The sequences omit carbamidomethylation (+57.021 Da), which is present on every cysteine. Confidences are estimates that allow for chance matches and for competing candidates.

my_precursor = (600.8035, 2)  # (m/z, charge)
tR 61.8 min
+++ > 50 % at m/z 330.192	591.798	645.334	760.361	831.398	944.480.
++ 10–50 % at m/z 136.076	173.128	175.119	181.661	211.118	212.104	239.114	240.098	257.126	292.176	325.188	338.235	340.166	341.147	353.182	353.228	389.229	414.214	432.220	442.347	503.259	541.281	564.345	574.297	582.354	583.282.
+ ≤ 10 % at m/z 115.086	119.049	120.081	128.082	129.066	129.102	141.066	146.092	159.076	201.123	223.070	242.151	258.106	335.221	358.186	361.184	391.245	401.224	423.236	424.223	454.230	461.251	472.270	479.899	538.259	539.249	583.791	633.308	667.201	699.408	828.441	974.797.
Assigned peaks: 175.119: y1, 361.184: y3, 432.220: y4, 503.259: y5, 574.297: y6, 645.334: y7, 760.361: y8, 831.398: y9, 944.480: y10, 257.126: b2, 414.214: y4-18, 239.114: b2-18, 240.098: b2-17, 353.182: b3-17, 423.236: b4-18, 424.223: b4-17, 538.259: b5-18, 539.249: b5-17, 591.798: parent-18^2, 242.151: internal QL
Top candidate: QQLADAAAAADR (prob. 99%)
Modifications: none; Precursor error: +2.5 ppm; Matched intensity: 51%; Bonds covered: 9 of 11; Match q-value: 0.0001; Protein match: ATP synthase subunit b-delta (atpFH, P9WPV3); Position in protein: 39-50; Protein's organism: Mycobacterium tuberculosis; Order not shown by the fragments: A10-D11

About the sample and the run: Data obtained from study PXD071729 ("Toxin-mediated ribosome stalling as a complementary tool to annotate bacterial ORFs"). Derived from Mycobacterium tuberculosis H37Rv. Proteins were cut into peptides with trypsin. The peptides were measured on Orbitrap Eclipse.